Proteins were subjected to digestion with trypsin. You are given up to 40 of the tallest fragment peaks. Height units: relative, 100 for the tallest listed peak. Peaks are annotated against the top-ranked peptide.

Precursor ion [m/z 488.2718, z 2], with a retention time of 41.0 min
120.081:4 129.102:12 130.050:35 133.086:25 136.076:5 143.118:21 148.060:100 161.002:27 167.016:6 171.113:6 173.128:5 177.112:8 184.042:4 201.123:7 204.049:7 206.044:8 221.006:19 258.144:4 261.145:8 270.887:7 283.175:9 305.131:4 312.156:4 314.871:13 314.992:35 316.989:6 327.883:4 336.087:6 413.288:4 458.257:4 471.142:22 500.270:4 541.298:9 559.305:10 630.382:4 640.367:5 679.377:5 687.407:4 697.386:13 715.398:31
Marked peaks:
148.060	y(1) +E
261.145	y(2) +I
458.257	b(4)
559.305	b(5) +T
715.398	b(7) +VG
130.050	y(1)-H2O
500.270	y(5)-H2O
541.298	b(5)-H2O
640.367	b(6)-H2O
697.386	b(7)-H2O
687.407	a(7)
143.118	int GI-CO
171.113	int GI
173.128	int SI-CO
201.123	int SI
258.144	int TVG
Rank 1: KSIETVGIE (99%)
Modifications: none
Chemical formula: C42H74N10O16
Monoisotopic mass: 974.5284 Da
Error: +0.6 ppm
Precursor neutral mass: 974.529 Da
Order not fixed by the main ion series: K1-E4, V6-G7